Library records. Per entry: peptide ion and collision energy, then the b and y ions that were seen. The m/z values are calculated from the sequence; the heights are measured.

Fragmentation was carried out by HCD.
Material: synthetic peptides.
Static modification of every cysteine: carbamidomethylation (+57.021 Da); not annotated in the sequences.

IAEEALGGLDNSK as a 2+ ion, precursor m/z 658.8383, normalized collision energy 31
803.426  100% <y_8>
690.342  72% <y_7>
185.128  35% <b_2>
874.463  26% <y_9>
633.320  18% <y_6>
1003.505  18% <y_10>
1203.585  17% <y_12>
1132.548  16% <y_11>
314.171  15% <b_3>
348.188  15% <y_3>
463.215  12% <y_4>
514.251  12% <b_5>
147.113  10% <y_1>
443.214  8% <b_4>
234.145  5% <y_2>
502.256  5% <y_10++>
576.299  4% <y_5>
684.356  2% <b_7>

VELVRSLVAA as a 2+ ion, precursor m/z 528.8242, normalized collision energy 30
896.556  100% <b_8>
828.530  87% <y_8>
229.118  81% <b_2>
797.488  77% <b_7>
161.092  76% <y_2>
399.248  25% <b_7++>
715.446  23% <y_7>
957.573  21% <y_9>
967.594  17% <b_9>
616.378  15% <y_6>
448.782  14% <b_8++>
260.160  10% <y_3>
684.404  9% <b_6>
597.372  8% <b_5>
342.202  7% <b_3>
342.706  6% <b_6++>

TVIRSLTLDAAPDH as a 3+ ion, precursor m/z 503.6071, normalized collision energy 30
368.156  100% <y_3>
654.849  56% <y_12++>
625.258  50% <y_6>
771.472  45% <b_7>
156.077  39% <y_1>
439.194  34% <y_4>
510.231  31% <y_5>
201.123  30% <b_2>
670.425  19% <b_6>
999.583  12% <b_9>
738.342  11% <y_7>
271.104  9% <y_2>
884.556  8% <b_8>
470.309  5% <b_4>
500.295  5% <b_9++>
557.341  4% <b_5>
598.307  4% <y_11++>
386.240  3% <b_7++>
839.389  3% <y_8>
1070.620  3% <b_10>
184.582  2% <y_3++>
335.716  2% <b_6++>
220.100  1% <y_4++>
279.174  1% <b_5++>
369.674  1% <y_7++>

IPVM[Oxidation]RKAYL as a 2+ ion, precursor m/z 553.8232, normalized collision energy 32
497.281  100% <y_8++>
993.555  13% <y_8>
896.502  12% <y_7>
488.276  9% <b_8++>
797.434  8% <y_6>
295.165  7% <y_2>
211.144  5% <b_2>
448.755  4% <y_7++>
132.102  3% <y_1>
406.744  3% <b_7++>
399.221  2% <y_6++>
650.398  2% <y_5>
741.444  2% <b_6>
812.481  2% <b_7>

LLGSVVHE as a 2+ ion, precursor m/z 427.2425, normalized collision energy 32
285.119  100% <y_2>
627.310  62% <y_6>
384.188  22% <y_3>
740.394  18% <y_7>
227.175  13% <b_2>
570.288  6% <y_5>
483.256  4% <y_4>
284.197  1% <b_3>

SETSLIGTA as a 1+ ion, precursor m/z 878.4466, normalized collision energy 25
518.246  100% <b_5>
631.330  75% <b_6>
789.399  24% <b_8>
688.351  18% <b_7>
361.208  14% <y_4>
318.130  13% <b_3>
405.162  13% <b_4>
474.292  11% <y_5>
662.372  5% <y_7>
217.082  4% <b_2>
561.324  4% <y_6>
191.103  3% <y_2>
248.124  3% <y_3>

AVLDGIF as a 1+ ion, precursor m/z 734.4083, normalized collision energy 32
456.245  100% <b_5>
171.113  84% <b_2>
399.224  48% <b_4>
284.197  26% <b_3>
569.329  19% <b_6>
166.086  10% <y_1>
279.170  9% <y_2>
564.303  7% <y_5>
336.192  3% <y_3>
451.219  2% <y_4>

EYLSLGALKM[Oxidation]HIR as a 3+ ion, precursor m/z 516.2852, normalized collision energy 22
571.329  100% <y_10++>
627.871  60% <y_11++>
471.271  53% <y_8++>
527.813  30% <y_9++>
293.113  10% <b_2>
407.242  3% <y_6++>
442.760  3% <y_7++>
709.403  3% <y_12++>
175.119  2% <y_1>
350.700  2% <y_5++>
406.197  1% <b_3>